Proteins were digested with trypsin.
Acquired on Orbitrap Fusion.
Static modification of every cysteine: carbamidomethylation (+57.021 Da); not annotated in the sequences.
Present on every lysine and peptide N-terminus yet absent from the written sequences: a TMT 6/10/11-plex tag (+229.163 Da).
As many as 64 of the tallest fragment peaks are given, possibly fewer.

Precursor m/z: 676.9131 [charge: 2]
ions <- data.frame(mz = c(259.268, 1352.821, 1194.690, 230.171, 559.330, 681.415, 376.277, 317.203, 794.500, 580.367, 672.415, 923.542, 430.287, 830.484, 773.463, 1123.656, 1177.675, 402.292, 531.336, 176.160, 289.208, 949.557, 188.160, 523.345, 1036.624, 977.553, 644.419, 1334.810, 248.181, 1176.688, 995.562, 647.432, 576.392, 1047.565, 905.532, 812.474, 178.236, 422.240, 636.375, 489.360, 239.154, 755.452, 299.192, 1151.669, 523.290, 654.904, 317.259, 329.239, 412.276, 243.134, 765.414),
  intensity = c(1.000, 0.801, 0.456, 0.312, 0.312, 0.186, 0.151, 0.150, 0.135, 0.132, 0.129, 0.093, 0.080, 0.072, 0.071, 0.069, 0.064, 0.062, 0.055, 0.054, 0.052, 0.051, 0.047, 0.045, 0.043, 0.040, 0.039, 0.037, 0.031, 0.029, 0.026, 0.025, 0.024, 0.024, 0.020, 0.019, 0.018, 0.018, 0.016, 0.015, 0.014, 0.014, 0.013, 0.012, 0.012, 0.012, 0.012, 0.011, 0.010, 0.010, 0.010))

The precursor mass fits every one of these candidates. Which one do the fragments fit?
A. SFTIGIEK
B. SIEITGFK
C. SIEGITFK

Option B.

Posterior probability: 99%
Fragment annotation: {"230.171": "cleaved tag", "289.208": "a1", "317.203": "b1", "376.277": "y1", "402.292": "a2", "412.276": "b2-H2O", "430.287": "b2", "523.345": "y2", "531.336": "a3", "559.330": "b3", "580.367": "y3", "644.419": "a4", "672.415": "b4", "681.415": "y4", "755.452": "b5-H2O", "773.463": "b5", "794.500": "y5", "812.474": "b6-H2O", "830.484": "b6", "905.532": "y6-H2O", "923.542": "y6", "949.557": "a7", "977.553": "b7", "1036.624": "y7", "1352.821": "precursor"}